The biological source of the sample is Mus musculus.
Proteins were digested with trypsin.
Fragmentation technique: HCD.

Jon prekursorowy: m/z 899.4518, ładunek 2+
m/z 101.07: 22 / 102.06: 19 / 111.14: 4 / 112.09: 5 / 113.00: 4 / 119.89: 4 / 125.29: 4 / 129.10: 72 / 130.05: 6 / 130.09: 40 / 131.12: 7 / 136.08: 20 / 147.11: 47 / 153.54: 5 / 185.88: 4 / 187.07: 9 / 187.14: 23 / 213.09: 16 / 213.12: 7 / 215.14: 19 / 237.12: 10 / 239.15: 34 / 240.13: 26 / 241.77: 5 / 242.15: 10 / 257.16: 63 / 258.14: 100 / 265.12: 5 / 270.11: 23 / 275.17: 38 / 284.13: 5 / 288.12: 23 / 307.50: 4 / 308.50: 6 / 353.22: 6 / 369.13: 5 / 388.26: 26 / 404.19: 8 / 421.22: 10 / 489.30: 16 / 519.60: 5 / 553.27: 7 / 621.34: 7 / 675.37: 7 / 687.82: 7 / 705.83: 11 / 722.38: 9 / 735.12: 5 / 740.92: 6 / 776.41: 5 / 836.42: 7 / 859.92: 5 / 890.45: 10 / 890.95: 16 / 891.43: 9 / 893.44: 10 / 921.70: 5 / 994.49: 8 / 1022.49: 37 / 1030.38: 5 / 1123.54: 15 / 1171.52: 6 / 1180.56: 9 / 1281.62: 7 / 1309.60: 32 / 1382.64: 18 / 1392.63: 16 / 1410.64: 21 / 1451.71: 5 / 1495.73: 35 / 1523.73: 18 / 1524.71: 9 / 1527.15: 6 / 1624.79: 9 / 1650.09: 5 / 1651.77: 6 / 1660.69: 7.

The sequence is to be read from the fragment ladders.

With m/z 899.4518 and charge 2+, the precursor has a neutral mass of 1796.889 Da.

The y series is read from the C-terminus and starts from water plus a proton (19.018):
y1 147.11: +128.09 = K
y2 275.17: +128.06 = Q
y3 388.26: +113.09 = L/I
y4 489.30: +101.04 = T
y? 675.37: +186.07 = tentatively W, or A + D, or E + G, order unknown
y? 776.41: +101.04 = T
Gap between the last y ion and the whole peptide (MH+): 1021.49 = a gap of unknown composition

b ions: N-terminus first, starting mass one proton (1.007):
b2 265.12: +264.11 = tentatively T + Y, order unknown
b3 421.22: +156.10 = R
b5 621.34: +200.12 = tentatively L/I + S, or T + V, order unknown
b6 722.38: +101.04 = T
b? 836.42: +114.04 = perhaps N, or G + G
b? 893.44: +57.02 = G
b? 1022.49: +129.05 = E
b? 1123.54: +101.05 = T
b? 1180.56: +57.02 = G
b? 1309.60: +129.04 = E
b? 1410.64: +101.04 = T
b? 1523.73: +113.09 = L/I
b? 1651.77: +128.04 = Q
Delta (MH+ - H2O - last b): 128.12 = K

Sequence with mass gaps: <gap 264.11>R<gap 200.12>T<gap 114.04>GETGETLQK. L stands for leucine or isoleucine, which have the same mass.

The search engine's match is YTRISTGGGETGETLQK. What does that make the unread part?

264.11: YT, 264.111 by calculation
200.12: IS, 200.116 by calculation
114.04: GG, 114.043 by calculation
The peptide's calculated mass is 1796.890 Da.

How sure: 0.99
Fragment matches:
101.07 immonium Q
102.06 immonium E
112.09 immonium R-NH3
129.10 y1-H2O
130.09 y1-NH3
136.08 immonium Y
147.11 y1
187.07 internal GE
187.14 internal TL-CO
215.14 internal TL
237.12 a2
242.15 internal LQ
257.16 y2-H2O
258.14 y2-NH3
265.12 b2
270.11 internal GET-H2O
275.17 y2
288.12 internal GET
388.26 y3
404.19 b3-NH3
421.22 b3
489.30 y4
553.27 b11-H2O(2+)
621.34 b5
675.37 y6
705.83 b14(2+)
722.38 b6
776.41 y7
836.42 b8
890.45 parent-H2O(2+)
890.95 parent-NH3(2+)
893.44 b9
994.49 a10
1022.49 b10
1123.54 b11
1180.56 b12
1309.60 b13
1392.63 b14-H2O
1410.64 b14
1495.73 a15
1523.73 b15
1651.77 b16